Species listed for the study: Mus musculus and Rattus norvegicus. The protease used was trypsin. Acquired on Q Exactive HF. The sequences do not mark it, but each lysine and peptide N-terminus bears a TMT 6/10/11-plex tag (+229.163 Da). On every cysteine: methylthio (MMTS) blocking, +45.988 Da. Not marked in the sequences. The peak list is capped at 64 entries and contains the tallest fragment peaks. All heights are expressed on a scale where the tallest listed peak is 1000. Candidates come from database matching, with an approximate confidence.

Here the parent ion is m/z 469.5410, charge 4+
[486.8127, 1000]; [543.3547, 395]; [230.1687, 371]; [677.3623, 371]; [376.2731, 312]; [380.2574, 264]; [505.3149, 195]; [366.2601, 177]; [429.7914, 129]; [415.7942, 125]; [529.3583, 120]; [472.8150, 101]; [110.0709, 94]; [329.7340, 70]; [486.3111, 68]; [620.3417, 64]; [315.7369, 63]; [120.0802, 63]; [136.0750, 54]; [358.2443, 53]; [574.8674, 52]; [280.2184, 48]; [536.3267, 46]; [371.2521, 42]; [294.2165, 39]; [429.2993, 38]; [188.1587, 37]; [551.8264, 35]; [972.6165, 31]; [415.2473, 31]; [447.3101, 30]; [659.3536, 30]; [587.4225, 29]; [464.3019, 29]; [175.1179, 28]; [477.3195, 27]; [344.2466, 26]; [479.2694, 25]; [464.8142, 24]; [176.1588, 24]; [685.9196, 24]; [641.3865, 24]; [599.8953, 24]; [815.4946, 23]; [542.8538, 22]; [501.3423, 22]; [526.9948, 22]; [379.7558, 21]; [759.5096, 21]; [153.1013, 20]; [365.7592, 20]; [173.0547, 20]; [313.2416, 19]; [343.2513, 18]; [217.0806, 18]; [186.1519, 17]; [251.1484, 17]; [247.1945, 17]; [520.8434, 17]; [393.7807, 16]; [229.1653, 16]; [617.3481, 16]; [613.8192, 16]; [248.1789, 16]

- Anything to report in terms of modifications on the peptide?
  Negative.

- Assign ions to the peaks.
  y1+ 376.27, y2+ 505.31, y3+ 620.34, y4+ 677.36, b1+ 587.42, b1++ 294.22, b2++ 329.73, b3+ 759.51, b3++ 380.26, b4++ 429.79, b5+ 972.62, b5++ 486.81, b6++ 543.35, b7++ 599.90, b9++ 685.92, y4-H2O+ 659.35, b3-H2O++ 371.25, int(GD) 173.05, tag ion 230.17

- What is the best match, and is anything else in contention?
  * KATVNLLGDEK (0.99)

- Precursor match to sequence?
  Calc. m/z 469.5434, error -5.1 ppm.

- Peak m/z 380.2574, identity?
  Ion: b3++. m/z: 380.2574. Corresponds to the first 3 residues (KAT), charge 2+.

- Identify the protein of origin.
  Receptor expression-enhancing protein 5 (Reep5, B2RZ37, Rattus norvegicus), residues 176 to 186; number of other genes with the same peptide: 2.

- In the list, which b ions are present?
  b1, b2, b3, b4, b5, b6, b7 and b9.